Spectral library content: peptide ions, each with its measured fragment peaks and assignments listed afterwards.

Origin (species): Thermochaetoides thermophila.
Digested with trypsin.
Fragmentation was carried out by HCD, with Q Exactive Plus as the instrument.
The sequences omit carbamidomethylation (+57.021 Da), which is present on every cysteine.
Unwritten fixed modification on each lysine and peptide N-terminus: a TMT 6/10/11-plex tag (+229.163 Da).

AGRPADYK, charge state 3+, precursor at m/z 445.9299
120.080(19);
136.075(63) <imm(Y)>;
167.055(72);
173.463(26);
173.472(23);
175.119(41);
176.159(18);
188.159(19);
197.103(24);
225.043(28);
230.170(234) <cleaved tag>;
243.670(33);
257.668(143) <b(3)++>;
284.123(48) <PAD internal>;
297.681(94) <b(4)-NH3++>;
301.207(36) <b(1)>;
327.715(36);
350.226(27);
350.718(25);
357.201(26);
358.227(65) <b(2)>;
359.027(321);
363.233(84);
368.736(131);
375.254(53);
376.275(167) <y(1)>;
382.210(25);
398.725(21);
399.226(379) <b(6)++>;
408.231(24);
411.730(38) <y(5)++>;
426.246(38);
469.307(40);
472.307(42);
489.763(152);
497.302(313) <b(3)-NH3>;
518.291(27) <y(7)++>;
539.338(408) <y(2)>;
553.810(97);
580.815(77);
581.315(102);
588.827(18);
589.329(359);
589.828(999);
601.314(101);
603.826(20);
604.326(36);
636.356(24) <y(3)-H2O>;
639.320(34);
640.319(84);
654.365(167) <y(3)>;
658.334(18);
665.326(18);
665.392(34) <b(5)-NH3>;
725.401(101) <y(4)>;
780.419(85) <b(6)-NH3>;
797.445(30) <b(6)>;
822.455(171) <y(5)>;
949.488(25);
1003.494(29);
1019.524(57);
1021.520(172);
1025.544(23);
1050.518(21)
Probability: 0.99

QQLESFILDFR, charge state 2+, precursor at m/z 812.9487
120.080(87) <imm(F)>;
136.075(13);
158.092(29) <y(1)-NH3>;
173.149(12);
173.464(33);
175.119(109) <y(1)>;
176.159(11);
188.160(11);
190.097(24);
230.170(152) <cleaved tag>;
235.107(20) <SF internal>;
247.196(12);
248.180(17);
263.102(11) <DF internal>;
305.160(70) <y(2)-NH3>;
322.170(16);
322.186(999) <y(2)>;
330.233(60) <a(1)>;
358.228(141) <b(1)>;
376.276(22);
399.219(13);
420.188(22) <y(3)-NH3>;
437.214(23) <y(3)>;
458.292(26) <a(2)>;
486.286(133) <b(2)>;
533.270(14) <y(4)-NH3>;
550.296(17) <y(4)>;
571.375(32) <a(3)>;
596.856(13);
599.371(80) <b(3)>;
663.382(16) <y(5)>;
700.419(21) <a(4)>;
728.413(136) <b(4)>;
787.449(12) <a(5)>;
797.436(37) <b(5)-H2O>;
803.944(24) <p-H2O++>;
804.438(70) <p-NH3++>;
810.454(22) <y(6)>;
815.445(127) <b(5)>;
897.482(77) <y(7)>;
934.520(41) <a(6)>;
944.501(45) <b(6)-H2O>;
962.513(159) <b(6)>;
1026.525(47) <y(8)>;
1047.605(11) <a(7)>;
1075.597(119) <b(7)>;
1139.608(54) <y(9)>;
1188.677(47) <b(8)>;
1249.658(13) <y(10)-H2O>;
1250.651(21) <y(10)-NH3>;
1267.666(66) <y(10)>;
1286.689(21) <b(9)-NH3>;
1303.708(303) <b(9)>;
1378.699(11);
1395.724(22);
1396.724(24);
1450.743(14);
1453.743(11);
1466.763(27);
1467.761(95);
1468.763(106);
1470.771(123)
Probability: 0.99

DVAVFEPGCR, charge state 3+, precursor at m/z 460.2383
102.055(60) <imm(E)>;
112.087(15) <imm(R-NH3)>;
120.080(616) <imm(F)>;
133.043(11) <imm(C(cam))>;
155.081(15) <PG internal>;
158.092(19) <y(1)-NH3>;
173.463(13);
173.472(10);
175.119(94) <y(1)>;
181.097(17);
209.092(28);
218.059(27) <GC internal>;
219.149(17);
230.170(26) <cleaved tag>;
245.115(206) <y(4)++>;
248.180(11);
249.123(69) <FE-CO internal>;
273.211(10);
275.117(12);
276.166(35);
277.117(60) <FE internal>;
287.117(14);
315.111(36) <PGC internal>;
318.122(32) <y(2)-NH3>;
332.137(24);
335.149(21) <y(2)>;
345.196(119) <b(1)>;
357.133(13);
375.143(45) <y(3)-NH3>;
376.275(10);
380.203(15);
392.170(205) <y(3)>;
398.213(20);
416.269(68) <a(2)>;
429.190(21);
443.281(12);
444.264(277) <b(2)>;
455.169(10);
472.196(125) <y(4)-NH3>;
487.307(71) <a(3)>;
489.223(999) <y(4)>;
491.222(57);
514.298(32);
515.301(961) <b(3)>;
586.375(119) <a(4)>;
600.255(85) <y(5)-H2O>;
613.369(31);
614.370(788) <b(4)>;
618.265(113) <y(5)>;
644.360(29);
729.311(12);
733.444(41) <a(5)>;
747.323(13) <y(6)-H2O>;
761.438(186) <b(5)>;
765.334(150) <y(6)>;
862.486(10) <a(6)>;
864.402(13) <y(7)>;
890.480(37) <b(6)>
Probability: 0.99

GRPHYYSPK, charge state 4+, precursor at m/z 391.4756
107.049(67);
110.071(278) <imm(H)>;
113.115(27);
119.049(45);
136.075(907) <imm(Y)>;
149.023(425);
167.033(58);
173.149(30);
173.465(171);
175.118(105);
186.152(31);
188.159(26);
217.141(59);
230.170(596) <cleaved tag>;
235.118(38) <PH internal>;
237.167(352) <y(2)++>;
248.180(317);
265.185(32);
294.217(44);
313.241(30);
316.694(97);
318.194(29);
325.207(282);
325.849(126);
330.692(125) <b(4)-NH3++>;
331.209(64);
339.185(29);
339.205(625) <b(4)++>;
344.212(47);
345.196(45);
348.857(32);
356.070(38);
357.558(77);
365.238(80);
368.541(27);
375.271(52);
376.274(999) <y(1)>;
386.260(33);
398.225(101);
401.270(30);
406.237(40);
406.739(811);
420.242(57);
420.736(536) <b(5)++>;
426.264(28) <b(2)-NH3>;
463.301(28);
469.582(26);
473.327(858) <y(2)>;
488.270(417);
502.268(222) <b(6)++>;
505.317(41);
517.320(37);
523.273(44);
523.318(70) <b(3)-NH3>;
524.285(28);
530.778(36);
531.786(158);
536.779(141) <b(7)-H2O++>;
545.783(71) <b(7)++>;
560.360(69) <y(3)>;
570.345(28);
660.377(50) <b(4)-NH3>;
677.401(55) <b(4)>;
812.476(26)
Probability: 0.99

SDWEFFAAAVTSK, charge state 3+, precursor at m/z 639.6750
120.080(702) <imm(F)>;
136.075(625);
173.468(130);
175.118(115);
201.123(55);
229.117(61);
230.169(115) <cleaved tag>;
235.143(53);
261.971(145);
286.150(69);
287.170(66);
298.139(59);
303.176(69);
312.154(88);
319.196(114);
354.714(146);
363.720(57);
376.274(340) <y(1)>;
400.275(63);
416.260(173);
445.251(93);
447.712(125);
463.306(355) <y(2)>;
487.297(427);
491.301(97);
494.785(74);
521.246(256);
541.390(174);
556.764(133);
562.339(85);
564.354(704) <y(3)>;
568.364(110);
600.381(569);
637.386(222);
655.395(257);
663.376(72);
663.422(237) <y(4)>;
664.434(64);
685.374(56);
698.439(104);
708.423(53);
713.465(199);
726.433(999);
734.460(201) <y(5)>;
747.349(476) <b(4)>;
758.907(56);
800.497(485);
805.496(102) <y(6)>;
852.537(199);
861.500(113);
888.495(52);
889.496(843);
894.418(869) <b(5)>;
911.529(90);
929.539(632);
988.564(153);
1028.607(218);
1041.485(168) <b(6)>;
1112.523(134) <b(7)>;
1141.494(74);
1183.560(86) <b(8)>;
1186.628(189);
1204.634(64);
1254.596(77) <b(9)>
Probability: 0.99